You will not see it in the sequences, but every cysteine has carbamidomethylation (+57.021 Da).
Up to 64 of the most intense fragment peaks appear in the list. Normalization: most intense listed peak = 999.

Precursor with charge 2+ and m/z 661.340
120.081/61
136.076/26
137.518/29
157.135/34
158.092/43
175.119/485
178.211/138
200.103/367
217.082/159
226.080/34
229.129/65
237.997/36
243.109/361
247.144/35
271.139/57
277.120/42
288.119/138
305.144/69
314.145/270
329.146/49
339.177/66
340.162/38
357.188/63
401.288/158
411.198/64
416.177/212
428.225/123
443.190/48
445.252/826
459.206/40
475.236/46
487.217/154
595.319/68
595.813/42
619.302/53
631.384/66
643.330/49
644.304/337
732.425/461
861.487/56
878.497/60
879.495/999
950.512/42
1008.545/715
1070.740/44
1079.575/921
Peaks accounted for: {"y1+": 175.119, "y3+": 401.288, "y5+": 631.384, "y6+": 732.425, "y7+": 879.495, "y8+": 1008.545, "y9+": 1079.575, "b2+": 243.109, "b3+": 314.145, "b4+": 443.190, "y1-NH3+": 158.092, "y7-H2O+": 861.487, "y10-H2O++": 595.319, "y10-NH3++": 595.813, "b2-NH3+": 226.080, "int. QA": 200.103, "int. EF": 277.120, "int. QAE": 329.146, "immonium F": 120.081}
Ranked matches:
- (+43.01)-AQAEFTTEILR - probable
PTMs: carbamylation on the N-terminus
Calculated mass: 1320.6674 Da
Observed mass: 1320.665 Da
Order not shown by the fragments: A1-Q2, T7-E8

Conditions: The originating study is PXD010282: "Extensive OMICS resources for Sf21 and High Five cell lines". The study covers Spodoptera frugiperda and Trichoplusia ni. Sample details: strain: High Five; material: cells; extract: tryptic peptides, high pH reversed-phase prefractionated; method: MaxQuant Andromeda peak list, HCD FTMS. Enzyme used for proteolysis: trypsin. Multiply charged fragments may be listed at their singly charged m/z, since the data were charge-deconvoluted.